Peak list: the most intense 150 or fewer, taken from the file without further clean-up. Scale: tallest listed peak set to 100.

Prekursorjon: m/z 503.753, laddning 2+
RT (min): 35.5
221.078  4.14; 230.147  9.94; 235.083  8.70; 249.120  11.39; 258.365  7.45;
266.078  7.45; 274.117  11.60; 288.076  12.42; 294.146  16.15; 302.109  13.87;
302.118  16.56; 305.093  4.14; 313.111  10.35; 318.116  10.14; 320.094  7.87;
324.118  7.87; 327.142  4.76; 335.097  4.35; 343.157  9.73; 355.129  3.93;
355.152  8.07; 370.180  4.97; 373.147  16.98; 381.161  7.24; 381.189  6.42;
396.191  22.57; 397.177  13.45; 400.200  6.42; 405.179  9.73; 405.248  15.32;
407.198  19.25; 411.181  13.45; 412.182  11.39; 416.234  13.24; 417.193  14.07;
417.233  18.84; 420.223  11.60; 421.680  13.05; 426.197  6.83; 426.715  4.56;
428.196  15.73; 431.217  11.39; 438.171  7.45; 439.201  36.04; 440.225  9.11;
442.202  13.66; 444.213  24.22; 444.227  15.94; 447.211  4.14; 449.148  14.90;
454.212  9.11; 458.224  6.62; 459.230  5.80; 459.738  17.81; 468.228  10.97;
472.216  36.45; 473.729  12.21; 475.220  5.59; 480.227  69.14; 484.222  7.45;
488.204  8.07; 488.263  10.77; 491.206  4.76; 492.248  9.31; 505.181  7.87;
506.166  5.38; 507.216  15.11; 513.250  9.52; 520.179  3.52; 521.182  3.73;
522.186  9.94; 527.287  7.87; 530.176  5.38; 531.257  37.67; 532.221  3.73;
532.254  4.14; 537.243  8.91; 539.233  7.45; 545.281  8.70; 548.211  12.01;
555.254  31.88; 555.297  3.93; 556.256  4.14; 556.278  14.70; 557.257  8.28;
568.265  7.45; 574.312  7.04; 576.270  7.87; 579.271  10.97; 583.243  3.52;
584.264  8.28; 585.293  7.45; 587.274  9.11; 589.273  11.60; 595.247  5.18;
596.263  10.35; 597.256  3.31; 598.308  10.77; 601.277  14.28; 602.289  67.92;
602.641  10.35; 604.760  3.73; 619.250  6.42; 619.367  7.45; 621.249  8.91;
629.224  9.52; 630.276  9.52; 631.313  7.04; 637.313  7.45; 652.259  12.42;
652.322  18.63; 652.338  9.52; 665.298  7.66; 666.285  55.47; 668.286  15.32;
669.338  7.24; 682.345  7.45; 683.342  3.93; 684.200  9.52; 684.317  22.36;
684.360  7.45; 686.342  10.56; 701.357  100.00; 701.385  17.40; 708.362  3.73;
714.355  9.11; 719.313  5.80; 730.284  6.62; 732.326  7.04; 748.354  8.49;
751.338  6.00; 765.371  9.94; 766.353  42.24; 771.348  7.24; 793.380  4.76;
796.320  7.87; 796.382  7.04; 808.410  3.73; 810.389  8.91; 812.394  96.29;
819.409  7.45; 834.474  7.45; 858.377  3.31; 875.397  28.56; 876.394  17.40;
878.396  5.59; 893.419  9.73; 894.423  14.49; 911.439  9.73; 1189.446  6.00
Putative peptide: IQVADWM[Oxidation]K 0.90
Mods: oxidation on M7; Calculated mass: 1005.4954 Da; Intensity explained: 23%; Cleavages seen: 6 of 7; Precursor neutral mass: 1005.491 Da; Stretches of unproven order: M7-K8
What each peak is: 294.15 y2 | 447.21 y7 2+ | 480.23 y3 | 527.29 b5 | 531.26 y4-CH4SO | 595.25 y4 | 602.29 y5-CH4SO | 666.29 y5 | 701.36 y6-CH4SO | 765.37 y6 | 875.40 y7-H2O | 876.39 y7-H2O iso1 | 893.42 y7

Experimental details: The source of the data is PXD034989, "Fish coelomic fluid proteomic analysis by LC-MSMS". Protein digestion was performed with trypsin. The experiment used timsTOF Pro as its mass spectrometer.